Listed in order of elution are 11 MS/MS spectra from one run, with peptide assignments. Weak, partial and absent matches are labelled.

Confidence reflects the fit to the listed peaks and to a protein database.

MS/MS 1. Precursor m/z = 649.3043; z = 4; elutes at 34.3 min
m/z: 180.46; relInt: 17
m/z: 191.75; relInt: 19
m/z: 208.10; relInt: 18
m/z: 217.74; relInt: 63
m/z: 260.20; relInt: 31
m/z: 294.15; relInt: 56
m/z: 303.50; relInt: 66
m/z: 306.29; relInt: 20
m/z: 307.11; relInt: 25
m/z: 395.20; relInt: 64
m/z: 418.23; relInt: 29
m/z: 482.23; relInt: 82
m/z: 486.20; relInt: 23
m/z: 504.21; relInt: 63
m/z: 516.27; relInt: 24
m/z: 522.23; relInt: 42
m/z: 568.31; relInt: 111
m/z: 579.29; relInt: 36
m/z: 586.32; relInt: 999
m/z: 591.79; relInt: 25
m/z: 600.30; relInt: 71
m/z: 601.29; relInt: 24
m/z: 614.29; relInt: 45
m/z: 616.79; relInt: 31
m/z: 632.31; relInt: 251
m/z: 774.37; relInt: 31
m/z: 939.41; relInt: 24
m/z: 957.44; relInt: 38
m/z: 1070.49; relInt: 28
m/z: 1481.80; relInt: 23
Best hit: unknown

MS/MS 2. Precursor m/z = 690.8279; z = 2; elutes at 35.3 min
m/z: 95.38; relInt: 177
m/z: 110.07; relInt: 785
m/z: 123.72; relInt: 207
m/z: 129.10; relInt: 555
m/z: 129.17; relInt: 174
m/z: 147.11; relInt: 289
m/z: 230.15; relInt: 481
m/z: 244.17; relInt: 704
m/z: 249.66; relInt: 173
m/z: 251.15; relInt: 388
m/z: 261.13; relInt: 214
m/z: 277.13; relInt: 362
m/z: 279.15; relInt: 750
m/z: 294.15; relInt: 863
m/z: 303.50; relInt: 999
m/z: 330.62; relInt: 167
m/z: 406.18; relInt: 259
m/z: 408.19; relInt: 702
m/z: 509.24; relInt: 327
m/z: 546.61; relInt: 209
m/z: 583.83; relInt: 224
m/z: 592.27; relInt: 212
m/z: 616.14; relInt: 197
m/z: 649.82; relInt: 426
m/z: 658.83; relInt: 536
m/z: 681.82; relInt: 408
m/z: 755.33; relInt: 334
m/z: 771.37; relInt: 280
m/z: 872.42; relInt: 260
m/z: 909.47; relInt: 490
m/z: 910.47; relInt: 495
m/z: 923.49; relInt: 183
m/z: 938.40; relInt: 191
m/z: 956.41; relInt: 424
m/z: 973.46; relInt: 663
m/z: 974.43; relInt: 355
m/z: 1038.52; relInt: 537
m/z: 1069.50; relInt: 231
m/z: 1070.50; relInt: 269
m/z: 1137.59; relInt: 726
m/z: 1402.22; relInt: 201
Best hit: no reliable match

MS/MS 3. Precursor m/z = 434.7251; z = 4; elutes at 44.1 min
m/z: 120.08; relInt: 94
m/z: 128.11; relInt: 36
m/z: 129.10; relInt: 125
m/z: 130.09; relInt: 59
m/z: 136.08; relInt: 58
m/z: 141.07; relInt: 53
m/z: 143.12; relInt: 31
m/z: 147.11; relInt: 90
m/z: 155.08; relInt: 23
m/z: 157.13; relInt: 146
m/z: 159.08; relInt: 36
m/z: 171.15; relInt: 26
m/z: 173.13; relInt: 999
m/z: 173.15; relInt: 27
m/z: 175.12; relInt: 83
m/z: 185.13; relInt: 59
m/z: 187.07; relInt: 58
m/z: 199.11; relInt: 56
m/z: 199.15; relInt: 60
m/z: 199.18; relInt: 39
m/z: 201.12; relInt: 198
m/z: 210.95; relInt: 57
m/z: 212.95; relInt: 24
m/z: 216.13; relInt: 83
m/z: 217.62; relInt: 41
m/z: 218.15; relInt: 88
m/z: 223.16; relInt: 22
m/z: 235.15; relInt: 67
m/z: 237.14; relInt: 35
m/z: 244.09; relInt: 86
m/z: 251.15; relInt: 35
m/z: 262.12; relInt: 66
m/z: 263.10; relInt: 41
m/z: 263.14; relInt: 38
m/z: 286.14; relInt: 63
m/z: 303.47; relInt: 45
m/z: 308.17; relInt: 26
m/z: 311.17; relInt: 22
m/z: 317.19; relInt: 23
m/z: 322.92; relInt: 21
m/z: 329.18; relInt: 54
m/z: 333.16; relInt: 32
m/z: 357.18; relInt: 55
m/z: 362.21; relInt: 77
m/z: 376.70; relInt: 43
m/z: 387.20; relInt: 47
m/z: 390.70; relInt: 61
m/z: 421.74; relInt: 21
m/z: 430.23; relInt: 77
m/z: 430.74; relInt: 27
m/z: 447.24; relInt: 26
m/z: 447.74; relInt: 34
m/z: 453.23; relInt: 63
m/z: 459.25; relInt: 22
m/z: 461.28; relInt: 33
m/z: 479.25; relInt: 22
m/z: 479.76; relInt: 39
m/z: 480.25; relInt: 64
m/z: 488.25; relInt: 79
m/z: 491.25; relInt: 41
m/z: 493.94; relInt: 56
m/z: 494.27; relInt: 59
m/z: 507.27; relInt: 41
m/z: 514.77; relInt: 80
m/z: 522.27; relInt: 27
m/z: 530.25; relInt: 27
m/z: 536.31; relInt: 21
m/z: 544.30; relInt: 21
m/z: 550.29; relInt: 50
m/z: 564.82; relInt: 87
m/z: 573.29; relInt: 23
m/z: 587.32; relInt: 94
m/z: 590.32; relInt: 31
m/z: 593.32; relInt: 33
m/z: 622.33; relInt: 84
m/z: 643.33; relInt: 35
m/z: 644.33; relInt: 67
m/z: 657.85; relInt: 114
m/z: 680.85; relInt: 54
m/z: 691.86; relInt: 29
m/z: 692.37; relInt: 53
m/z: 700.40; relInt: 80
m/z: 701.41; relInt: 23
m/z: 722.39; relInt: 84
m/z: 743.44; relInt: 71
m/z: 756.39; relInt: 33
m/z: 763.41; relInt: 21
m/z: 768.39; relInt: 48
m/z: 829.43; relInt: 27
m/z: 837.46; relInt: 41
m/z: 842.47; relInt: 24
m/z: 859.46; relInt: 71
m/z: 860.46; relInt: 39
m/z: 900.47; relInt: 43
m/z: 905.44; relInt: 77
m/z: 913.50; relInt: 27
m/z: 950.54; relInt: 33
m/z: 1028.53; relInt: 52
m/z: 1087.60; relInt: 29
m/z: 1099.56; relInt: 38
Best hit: no confident match
Seems to contain ions of: VVYVEVPGTHHLHLVTPDR, charge 5, m/z 434.44; its peaks: 175.12 is y1, 199.15 is b2, 362.21 is b3, 488.25 is y4, 587.32 is y5, 590.32 is b5, 700.40 is y6, 837.46 is y7, 950.54 is y8, 1087.60 is y9

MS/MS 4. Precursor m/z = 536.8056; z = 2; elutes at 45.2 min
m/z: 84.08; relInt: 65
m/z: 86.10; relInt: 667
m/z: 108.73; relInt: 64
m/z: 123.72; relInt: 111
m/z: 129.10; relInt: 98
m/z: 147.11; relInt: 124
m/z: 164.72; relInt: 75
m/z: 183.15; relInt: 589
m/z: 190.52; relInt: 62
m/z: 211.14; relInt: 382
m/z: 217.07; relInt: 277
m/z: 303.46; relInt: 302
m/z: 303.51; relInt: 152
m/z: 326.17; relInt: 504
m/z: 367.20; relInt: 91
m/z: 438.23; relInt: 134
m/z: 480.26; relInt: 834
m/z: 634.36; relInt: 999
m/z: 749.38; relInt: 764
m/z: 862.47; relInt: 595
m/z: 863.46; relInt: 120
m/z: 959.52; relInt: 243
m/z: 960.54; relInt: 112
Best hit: unidentified

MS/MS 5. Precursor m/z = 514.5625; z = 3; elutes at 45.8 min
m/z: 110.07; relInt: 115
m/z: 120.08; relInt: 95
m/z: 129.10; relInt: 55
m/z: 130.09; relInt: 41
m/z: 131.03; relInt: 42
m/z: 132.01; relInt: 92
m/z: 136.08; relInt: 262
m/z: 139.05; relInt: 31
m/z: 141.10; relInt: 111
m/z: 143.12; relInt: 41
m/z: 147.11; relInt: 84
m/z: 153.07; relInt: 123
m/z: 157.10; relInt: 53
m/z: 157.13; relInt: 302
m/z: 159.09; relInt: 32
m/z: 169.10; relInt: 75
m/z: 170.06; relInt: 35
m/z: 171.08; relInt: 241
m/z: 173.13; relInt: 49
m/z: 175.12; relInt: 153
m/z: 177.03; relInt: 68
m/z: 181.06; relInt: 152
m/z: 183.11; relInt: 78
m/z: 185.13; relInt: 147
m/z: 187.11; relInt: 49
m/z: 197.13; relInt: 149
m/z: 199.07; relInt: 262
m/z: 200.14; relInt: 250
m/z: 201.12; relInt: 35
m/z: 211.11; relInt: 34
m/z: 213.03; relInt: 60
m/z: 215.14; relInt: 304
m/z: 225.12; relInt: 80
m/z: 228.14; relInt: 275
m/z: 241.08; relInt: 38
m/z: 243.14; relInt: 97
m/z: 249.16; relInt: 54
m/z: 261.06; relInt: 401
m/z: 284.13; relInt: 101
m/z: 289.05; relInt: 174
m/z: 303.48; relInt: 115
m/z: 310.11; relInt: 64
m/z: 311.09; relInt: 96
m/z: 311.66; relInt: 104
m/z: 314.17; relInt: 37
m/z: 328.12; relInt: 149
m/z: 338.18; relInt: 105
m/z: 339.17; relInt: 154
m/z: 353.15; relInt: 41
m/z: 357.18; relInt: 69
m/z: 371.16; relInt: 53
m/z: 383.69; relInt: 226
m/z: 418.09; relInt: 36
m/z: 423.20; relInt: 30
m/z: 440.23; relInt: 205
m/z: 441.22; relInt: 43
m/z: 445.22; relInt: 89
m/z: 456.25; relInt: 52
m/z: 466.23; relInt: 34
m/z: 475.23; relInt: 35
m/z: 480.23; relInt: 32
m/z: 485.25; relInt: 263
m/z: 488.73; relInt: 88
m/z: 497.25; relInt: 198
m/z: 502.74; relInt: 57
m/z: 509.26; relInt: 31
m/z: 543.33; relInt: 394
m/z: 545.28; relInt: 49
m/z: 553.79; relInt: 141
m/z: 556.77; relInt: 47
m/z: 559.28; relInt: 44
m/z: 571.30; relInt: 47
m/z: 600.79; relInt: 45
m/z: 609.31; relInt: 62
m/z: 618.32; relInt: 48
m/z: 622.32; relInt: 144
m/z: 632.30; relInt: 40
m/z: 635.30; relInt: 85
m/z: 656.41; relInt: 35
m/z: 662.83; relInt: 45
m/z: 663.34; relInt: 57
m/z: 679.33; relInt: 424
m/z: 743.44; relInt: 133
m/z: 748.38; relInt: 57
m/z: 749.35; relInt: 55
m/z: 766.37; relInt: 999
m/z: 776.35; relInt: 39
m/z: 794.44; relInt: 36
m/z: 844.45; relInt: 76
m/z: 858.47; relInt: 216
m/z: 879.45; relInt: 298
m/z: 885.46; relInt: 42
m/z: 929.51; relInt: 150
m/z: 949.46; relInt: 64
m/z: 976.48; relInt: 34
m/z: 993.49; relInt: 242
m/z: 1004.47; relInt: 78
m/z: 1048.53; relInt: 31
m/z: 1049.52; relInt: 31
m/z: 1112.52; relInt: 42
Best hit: none found

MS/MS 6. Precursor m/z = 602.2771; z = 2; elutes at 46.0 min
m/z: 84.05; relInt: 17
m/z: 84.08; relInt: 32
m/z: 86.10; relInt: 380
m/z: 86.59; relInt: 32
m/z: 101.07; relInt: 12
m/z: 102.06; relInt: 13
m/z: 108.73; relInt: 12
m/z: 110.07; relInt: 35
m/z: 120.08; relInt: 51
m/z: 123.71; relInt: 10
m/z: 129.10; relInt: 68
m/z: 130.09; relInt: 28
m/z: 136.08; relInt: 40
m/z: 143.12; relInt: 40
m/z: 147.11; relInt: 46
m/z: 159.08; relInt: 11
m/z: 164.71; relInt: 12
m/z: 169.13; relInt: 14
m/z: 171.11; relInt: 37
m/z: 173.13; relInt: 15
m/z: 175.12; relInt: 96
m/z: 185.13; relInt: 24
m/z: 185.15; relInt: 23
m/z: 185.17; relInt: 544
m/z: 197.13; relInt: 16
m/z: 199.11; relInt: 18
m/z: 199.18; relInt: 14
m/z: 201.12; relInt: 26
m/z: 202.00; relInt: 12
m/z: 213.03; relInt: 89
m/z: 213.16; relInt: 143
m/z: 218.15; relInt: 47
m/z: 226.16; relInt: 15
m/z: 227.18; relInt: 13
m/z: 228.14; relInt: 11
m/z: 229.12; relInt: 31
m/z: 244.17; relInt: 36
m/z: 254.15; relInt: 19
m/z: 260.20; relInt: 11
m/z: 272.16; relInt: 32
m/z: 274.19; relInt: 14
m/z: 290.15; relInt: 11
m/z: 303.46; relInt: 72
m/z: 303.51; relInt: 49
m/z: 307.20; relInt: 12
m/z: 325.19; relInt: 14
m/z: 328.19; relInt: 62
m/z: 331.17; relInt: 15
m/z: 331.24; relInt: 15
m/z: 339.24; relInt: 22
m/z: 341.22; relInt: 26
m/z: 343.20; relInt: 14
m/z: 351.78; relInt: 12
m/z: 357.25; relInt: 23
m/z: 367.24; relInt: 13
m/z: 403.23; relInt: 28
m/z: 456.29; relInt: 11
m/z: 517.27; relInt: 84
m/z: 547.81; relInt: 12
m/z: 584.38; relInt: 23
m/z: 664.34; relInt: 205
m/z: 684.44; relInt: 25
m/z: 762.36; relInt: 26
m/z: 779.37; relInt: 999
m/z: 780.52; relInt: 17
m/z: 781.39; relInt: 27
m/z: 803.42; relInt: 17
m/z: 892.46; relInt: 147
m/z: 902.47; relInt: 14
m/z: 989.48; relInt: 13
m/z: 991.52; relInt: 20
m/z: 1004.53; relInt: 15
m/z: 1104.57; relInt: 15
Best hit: no peptide assigned

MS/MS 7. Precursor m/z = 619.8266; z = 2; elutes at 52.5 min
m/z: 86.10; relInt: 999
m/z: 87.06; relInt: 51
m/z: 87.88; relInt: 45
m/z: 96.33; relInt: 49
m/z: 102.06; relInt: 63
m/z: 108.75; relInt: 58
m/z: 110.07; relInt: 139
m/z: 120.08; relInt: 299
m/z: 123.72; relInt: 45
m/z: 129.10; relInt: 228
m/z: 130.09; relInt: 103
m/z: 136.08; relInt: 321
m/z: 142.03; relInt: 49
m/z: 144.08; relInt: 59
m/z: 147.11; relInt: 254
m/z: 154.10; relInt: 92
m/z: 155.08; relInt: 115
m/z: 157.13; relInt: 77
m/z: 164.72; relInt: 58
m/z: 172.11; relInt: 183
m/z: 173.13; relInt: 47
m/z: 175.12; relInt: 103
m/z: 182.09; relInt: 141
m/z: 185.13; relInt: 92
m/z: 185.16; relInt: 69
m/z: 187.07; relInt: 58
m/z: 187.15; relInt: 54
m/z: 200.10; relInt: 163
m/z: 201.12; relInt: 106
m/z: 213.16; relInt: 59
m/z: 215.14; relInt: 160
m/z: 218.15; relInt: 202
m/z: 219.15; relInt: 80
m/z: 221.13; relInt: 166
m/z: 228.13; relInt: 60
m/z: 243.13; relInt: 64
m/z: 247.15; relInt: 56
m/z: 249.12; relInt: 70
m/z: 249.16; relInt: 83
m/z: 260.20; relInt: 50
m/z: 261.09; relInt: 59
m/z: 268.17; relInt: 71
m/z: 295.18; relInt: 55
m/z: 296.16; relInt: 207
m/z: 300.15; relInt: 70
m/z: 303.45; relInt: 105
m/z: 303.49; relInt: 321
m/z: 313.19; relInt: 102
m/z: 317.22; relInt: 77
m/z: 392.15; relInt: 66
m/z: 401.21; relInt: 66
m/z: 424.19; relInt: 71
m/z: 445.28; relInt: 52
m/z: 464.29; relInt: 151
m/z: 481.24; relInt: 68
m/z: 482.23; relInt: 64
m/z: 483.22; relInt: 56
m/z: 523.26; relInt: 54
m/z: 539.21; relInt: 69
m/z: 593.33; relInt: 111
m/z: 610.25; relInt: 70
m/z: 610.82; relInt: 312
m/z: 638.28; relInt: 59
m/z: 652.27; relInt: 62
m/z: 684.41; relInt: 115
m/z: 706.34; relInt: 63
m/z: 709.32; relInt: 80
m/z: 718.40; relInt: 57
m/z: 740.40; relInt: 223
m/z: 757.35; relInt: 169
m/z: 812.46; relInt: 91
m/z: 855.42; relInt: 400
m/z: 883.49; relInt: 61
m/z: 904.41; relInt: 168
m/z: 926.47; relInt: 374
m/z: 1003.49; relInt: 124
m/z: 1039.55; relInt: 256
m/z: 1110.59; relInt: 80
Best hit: not identified

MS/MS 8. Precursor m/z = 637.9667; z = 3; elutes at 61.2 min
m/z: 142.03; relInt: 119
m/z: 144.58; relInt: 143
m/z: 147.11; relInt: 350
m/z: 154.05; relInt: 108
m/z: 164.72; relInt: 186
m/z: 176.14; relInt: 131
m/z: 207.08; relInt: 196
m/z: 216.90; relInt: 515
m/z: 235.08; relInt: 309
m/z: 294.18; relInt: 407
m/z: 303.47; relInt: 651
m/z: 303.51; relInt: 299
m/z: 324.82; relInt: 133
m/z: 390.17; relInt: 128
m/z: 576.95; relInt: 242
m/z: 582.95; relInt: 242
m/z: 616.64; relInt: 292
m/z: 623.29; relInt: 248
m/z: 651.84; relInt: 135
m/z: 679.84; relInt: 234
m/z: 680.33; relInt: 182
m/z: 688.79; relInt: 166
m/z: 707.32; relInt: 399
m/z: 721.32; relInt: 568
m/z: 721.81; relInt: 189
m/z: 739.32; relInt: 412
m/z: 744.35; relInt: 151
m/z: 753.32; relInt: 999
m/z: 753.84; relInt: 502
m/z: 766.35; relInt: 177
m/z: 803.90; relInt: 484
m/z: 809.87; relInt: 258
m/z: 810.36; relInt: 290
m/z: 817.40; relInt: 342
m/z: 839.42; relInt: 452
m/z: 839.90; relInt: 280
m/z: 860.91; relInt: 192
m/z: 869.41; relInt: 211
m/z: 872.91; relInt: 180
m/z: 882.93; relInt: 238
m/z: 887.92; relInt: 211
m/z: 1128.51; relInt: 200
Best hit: no confident match

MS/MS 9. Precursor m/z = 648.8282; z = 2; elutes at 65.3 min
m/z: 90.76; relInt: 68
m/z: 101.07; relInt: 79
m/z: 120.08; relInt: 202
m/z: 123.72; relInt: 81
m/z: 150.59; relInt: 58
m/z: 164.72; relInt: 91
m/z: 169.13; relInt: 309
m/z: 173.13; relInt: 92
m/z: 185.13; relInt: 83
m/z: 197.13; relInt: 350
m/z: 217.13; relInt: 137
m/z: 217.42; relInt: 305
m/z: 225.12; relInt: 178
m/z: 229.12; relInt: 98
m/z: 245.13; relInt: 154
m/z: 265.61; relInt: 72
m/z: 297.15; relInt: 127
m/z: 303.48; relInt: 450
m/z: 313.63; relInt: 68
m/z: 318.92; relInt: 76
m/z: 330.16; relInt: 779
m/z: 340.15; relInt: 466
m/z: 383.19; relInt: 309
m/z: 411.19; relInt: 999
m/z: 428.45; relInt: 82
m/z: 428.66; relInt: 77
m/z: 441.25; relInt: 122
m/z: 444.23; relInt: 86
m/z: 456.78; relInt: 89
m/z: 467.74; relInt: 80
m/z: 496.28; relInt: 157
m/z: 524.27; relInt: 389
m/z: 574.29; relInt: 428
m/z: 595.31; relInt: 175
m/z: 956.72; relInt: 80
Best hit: unassigned

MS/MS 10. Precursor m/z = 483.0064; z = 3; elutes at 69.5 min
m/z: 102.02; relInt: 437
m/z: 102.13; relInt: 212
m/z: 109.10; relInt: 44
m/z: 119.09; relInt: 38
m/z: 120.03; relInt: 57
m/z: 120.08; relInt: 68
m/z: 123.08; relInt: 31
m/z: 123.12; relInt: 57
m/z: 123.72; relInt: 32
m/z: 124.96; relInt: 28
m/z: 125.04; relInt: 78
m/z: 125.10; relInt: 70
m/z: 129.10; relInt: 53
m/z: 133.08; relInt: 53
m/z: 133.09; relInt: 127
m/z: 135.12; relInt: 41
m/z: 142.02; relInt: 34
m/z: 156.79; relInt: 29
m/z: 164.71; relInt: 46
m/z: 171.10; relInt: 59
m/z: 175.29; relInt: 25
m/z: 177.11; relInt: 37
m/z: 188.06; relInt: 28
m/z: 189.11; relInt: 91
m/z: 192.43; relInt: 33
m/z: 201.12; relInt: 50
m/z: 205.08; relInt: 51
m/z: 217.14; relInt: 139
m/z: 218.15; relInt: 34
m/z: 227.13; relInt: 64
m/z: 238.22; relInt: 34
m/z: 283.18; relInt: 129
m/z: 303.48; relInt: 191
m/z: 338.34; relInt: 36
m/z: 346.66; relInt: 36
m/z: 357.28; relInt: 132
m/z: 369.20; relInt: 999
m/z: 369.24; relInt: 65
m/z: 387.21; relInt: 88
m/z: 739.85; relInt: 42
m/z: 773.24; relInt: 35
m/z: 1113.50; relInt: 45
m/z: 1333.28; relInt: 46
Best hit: no reliable match

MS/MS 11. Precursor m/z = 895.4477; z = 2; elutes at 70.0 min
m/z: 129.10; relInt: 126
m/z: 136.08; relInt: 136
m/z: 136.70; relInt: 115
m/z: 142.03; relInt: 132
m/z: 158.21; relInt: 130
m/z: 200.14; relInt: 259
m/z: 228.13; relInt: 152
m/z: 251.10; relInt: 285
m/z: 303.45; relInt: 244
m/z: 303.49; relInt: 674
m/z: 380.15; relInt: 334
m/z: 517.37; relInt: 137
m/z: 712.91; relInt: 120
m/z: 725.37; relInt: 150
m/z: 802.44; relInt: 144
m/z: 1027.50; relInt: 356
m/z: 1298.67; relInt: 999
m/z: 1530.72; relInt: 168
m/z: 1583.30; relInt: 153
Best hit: no peptide assigned

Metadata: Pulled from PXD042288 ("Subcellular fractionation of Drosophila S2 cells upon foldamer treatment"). In terms of species, the sample is from Drosophila melanogaster. Conditions of this sample: material: cultured cells; medium: Schneider's Drosophila medium; time: 48 h. The digestion used trypsin. Fragment spectra were generated by HCD and measured on Q Exactive HF.